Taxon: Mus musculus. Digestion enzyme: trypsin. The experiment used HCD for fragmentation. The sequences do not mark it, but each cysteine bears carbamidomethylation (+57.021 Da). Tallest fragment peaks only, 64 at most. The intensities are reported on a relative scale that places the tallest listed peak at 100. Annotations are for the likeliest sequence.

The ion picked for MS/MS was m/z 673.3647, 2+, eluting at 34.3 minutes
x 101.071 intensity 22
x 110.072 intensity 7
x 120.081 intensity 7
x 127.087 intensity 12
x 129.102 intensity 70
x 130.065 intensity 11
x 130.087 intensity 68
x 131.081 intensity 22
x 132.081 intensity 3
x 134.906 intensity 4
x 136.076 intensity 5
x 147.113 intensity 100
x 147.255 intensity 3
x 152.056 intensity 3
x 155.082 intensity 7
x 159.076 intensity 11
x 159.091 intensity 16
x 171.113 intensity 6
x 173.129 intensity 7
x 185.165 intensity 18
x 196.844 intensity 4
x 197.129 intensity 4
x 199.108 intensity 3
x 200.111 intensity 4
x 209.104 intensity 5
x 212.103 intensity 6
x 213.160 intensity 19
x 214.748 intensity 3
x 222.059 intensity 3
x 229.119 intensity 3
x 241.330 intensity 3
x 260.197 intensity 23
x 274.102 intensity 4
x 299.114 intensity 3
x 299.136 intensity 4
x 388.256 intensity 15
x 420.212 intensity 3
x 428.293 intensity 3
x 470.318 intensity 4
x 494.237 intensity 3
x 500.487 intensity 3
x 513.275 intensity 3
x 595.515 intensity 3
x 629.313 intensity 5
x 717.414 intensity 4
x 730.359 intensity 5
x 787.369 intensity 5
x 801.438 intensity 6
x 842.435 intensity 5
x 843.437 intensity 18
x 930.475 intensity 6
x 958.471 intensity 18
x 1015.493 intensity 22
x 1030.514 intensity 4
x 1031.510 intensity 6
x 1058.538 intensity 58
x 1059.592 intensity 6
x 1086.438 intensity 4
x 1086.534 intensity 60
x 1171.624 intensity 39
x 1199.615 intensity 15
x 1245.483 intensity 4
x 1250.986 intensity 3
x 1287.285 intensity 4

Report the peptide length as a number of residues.
Residues: 12.

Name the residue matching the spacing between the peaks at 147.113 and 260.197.
Delta = 113.084; match: leucine or isoleucine (L/I) (residue mass 113.084).

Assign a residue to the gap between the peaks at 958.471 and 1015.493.
gap=57.022; residue=glycine (G); residue mass=57.021

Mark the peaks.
[(147.113, "y1"), (129.102, "y1-H2O"), (130.087, "y1-NH3"), (1086.534, "b10"), (1058.538, "a10"), (1171.624, "a11"), (260.197, "y2"), (1015.493, "b9"), (131.081, "a2"), (101.071, "imm. Q"), (958.471, "b8"), (159.091, "imm. W"), (388.256, "y4"), (1199.615, "b11"), (159.076, "b2"), (930.475, "a8"), (1059.592, "y9"), (629.313, "b5"), (730.359, "b6"), (717.414, "y7"), (229.119, "internal VE")]

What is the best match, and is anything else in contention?
SAQWRTVEGALK
ID confidence: very strong, 99%

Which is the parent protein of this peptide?
MICOS complex subunit Mic60 (Immt, Q8CAQ8), residues 270 to 281.